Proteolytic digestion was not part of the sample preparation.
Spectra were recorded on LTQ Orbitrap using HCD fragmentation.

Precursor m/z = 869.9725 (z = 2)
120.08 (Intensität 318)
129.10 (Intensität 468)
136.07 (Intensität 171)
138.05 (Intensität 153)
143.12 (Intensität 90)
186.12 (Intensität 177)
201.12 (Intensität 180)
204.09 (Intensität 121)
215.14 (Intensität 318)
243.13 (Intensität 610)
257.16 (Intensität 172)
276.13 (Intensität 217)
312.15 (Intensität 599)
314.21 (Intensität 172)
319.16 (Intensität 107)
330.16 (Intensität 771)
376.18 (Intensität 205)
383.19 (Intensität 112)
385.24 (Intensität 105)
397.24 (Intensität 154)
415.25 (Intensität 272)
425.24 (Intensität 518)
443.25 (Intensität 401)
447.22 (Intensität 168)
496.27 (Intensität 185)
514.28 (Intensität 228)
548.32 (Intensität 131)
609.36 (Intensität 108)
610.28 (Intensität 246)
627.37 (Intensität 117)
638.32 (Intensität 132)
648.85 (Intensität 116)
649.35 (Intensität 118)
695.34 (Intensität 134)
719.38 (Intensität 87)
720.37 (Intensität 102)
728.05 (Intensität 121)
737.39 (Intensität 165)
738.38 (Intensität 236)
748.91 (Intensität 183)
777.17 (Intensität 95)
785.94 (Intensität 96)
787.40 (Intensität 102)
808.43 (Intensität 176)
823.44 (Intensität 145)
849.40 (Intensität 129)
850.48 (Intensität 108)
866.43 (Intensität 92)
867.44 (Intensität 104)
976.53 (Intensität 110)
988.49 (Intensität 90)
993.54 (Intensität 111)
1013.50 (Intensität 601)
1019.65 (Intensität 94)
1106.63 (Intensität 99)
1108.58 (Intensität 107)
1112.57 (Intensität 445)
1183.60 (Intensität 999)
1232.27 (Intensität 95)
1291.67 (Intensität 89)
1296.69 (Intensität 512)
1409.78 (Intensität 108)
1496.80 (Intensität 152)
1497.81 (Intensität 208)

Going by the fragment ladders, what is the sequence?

With a charge of 2+, the precursor at m/z 869.9725 amounts to 1737.930 Da as a neutral molecule.

The y-ion series, read from the C-terminus, with a start of 19.018 (water plus a proton):
y ion 319.16: +300.14 = tentatively H + Y, or N + W, order unknown
y ion 376.18: +57.02 = G
y ion 447.22: +71.04 = A
y ion 610.28: +163.06 = Y
y ion 738.38: +128.10 = K
y ion 866.43: +128.05 = Q
y ion 1013.50: +147.07 = F
y ion 1112.57: +99.07 = V
y ion 1183.60: +71.03 = A
y ion 1296.69: +113.09 = L/I
y ion 1409.78: +113.09 = L/I
y ion 1496.80: +87.02 = S
Last y ion to whole peptide (MH+): 242.14 = tentatively E + L/I, or K + N, order unknown

Stepping through the b ions from the N-terminus, beginning from a proton (1.007):
b2 243.13: +242.12 = tentatively E + L/I, or K + N, order unknown
b3 330.16: +87.03 = S
b4 443.25: +113.09 = L/I
b6 627.37: +184.12 = tentatively A + L/I, order unknown

Reading, N- to C-terminus: <242.12>SLLAVFQKYAG<300.14> (unresolved stretches are given as masses). Mass does not tell L from I, so L stands for either.

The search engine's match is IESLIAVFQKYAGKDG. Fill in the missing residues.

- IE: calculated 242.127, observed 242.12
- KDG: calculated 300.143, observed 300.14
Whole peptide: calculated 1737.930 Da, measured 1737.930.

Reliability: 99%
Ion assignments:
y3 319.16
y4 376.18
y5 447.22
y6 610.28
y7 738.38
y8 866.43
y9 1013.50
y10 1112.57
y11 1183.60
y12 1296.69
y12++ 648.85
y13 1409.78
y14 1496.80
y14++ 748.91
b2 243.13
b3 330.16
b4 443.25
b6 627.37
y7-H2O 720.37
y8-NH3 849.40
b3-H2O 312.15
b4-H2O 425.24
b6-H2O 609.36
b15-H2O++ 823.44
a2 215.14
a4 415.25
internal GK 186.12
internal SL 201.12
internal QK 257.16
internal FQ 276.13
internal SLI 314.21
internal SLIA 385.24
immonium F 120.08
immonium Y 136.07
y12++ M+1 649.35
y14 M+1 1497.81